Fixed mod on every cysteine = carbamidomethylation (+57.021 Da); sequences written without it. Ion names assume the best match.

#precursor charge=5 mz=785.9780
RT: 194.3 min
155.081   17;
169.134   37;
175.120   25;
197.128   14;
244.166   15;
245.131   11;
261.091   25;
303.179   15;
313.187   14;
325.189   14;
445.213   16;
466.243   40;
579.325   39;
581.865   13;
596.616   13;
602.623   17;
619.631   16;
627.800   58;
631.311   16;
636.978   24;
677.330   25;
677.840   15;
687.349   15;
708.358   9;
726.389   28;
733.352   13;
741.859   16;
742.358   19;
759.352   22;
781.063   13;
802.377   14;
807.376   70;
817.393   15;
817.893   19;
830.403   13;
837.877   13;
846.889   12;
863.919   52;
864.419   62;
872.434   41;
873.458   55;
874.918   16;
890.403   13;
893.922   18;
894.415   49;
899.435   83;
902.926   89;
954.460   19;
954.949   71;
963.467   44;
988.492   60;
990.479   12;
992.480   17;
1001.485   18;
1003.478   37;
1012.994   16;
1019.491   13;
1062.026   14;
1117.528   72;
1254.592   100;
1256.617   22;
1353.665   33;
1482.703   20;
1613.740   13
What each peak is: 175.120: y1, 303.179: y2, 466.243: y3, 579.325: y4, 726.389: y5, 873.458: y6, 988.492: y7, 1117.528: y8, 1254.592: y9, 627.800: y9(2+), 1353.665: y10, 677.330: y10(2+), 1482.703: y11, 741.859: y11(2+), 1613.740: y12, 807.376: y12(2+), 863.919: y13(2+), 899.435: y14(2+), 963.467: y15(2+), 1012.994: y16(2+), 759.352: b7, 872.434: b8, 1003.478: b9, 687.349: b12(2+), 817.393: b14(2+), 902.926: b16(2+), 733.352: y11-17(2+), 954.460: y15-18(2+), 954.949: y15-17(2+), 893.922: b16-18(2+), 894.415: b16-17(2+), 992.480: b18-17(2+), 155.081: internal-GP, 169.134: internal-PV-28, 197.128: internal-PV, 245.131: internal-IM, 261.091: internal-ME, 313.187: internal-QAL, 325.189: internal-PVQ, 445.213: internal-ALME, 742.358: y11(2+)+i, 817.893: b14(2+)+i, 864.419: y13(2+)+i
Putative IDs:
  LGSDEKEIMKELMENGPVQALMEVHEDFFLYQR	0.90
Mods: none
Elemental formula: C173H269N43O55S3
Monoisotopic mass: 3924.8736 Da
Bond coverage: 22 of 32
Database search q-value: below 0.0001
Protein: Tubulointerstitial nephritis antigen-like (Tinagl1, Q99JR5)
Position in protein: 345-377
Observed mass: 3924.854 Da
Order not fixed by the main ion series: L1-E7, K10-L12, M13-E14, N15-G16

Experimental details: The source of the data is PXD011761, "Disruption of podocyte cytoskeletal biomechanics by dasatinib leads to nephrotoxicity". Sample origin: Mus musculus. The study asks how the kinase inhibitor dasatinib injures kidney podocytes and causes glomerular toxicity. Differentiated, conditionally immortalized mouse podocytes were treated for 1 h with 2 µM dasatinib or DMSO vehicle (3 replicates each). Tyrosine-phosphorylated proteins were enriched and quantified by label-free spectral counting. Recorded for this sample: strain: conditionally immortalized mouse podocyte line; material: differentiated podocytes (cultured cells); treatment: dasatinib; dose: 2 µM; time: 1 h treatment; extract: phosphotyrosine immunoprecipitation, in-gel trypsin digest. Enzyme: trypsin. The spectra were recorded on Q Exactive.